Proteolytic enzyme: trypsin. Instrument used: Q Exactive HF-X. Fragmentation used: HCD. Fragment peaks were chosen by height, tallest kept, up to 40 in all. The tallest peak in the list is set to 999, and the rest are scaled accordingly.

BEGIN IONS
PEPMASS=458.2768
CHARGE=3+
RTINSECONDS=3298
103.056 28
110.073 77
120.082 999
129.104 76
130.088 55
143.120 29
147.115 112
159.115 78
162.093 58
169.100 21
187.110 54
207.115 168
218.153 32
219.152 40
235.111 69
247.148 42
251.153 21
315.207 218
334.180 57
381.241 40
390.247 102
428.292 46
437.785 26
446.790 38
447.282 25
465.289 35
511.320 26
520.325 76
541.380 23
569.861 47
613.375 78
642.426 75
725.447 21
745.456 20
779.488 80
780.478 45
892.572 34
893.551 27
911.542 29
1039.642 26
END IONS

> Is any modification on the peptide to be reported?
Modifications to report: none.

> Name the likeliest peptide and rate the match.
FSVFLHTILPAK (99%)

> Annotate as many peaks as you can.
147.115 is y1+ | 218.153 is y2+ | 315.207 is y3+ | 428.292 is y4+ | 541.380 is y5+ | 642.426 is y6+ | 779.488 is y7+ | 390.247 is y7++ | 892.572 is y8+ | 446.790 is y8++ | 1039.642 is y9+ | 520.325 is y9++ | 569.861 is y10++ | 613.375 is y11++ | 235.111 is b2+ | 334.180 is b3+ | 129.104 is y1-H2O+ | 130.088 is y1-NH3+ | 381.241 is y7-H2O++ | 437.785 is y8-H2O++ | 511.320 is y9-H2O++ | 207.115 is a2+ | 159.115 is internal SV-CO | 169.100 is internal PA | 187.110 is internal SV | 219.152 is internal VF-CO | 247.148 is internal VF | 251.153 is internal LH | 465.289 is internal LHTI | 110.073 is imm H | 120.082 is imm F

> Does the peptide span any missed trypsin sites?
No.

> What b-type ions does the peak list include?
b2 and b3.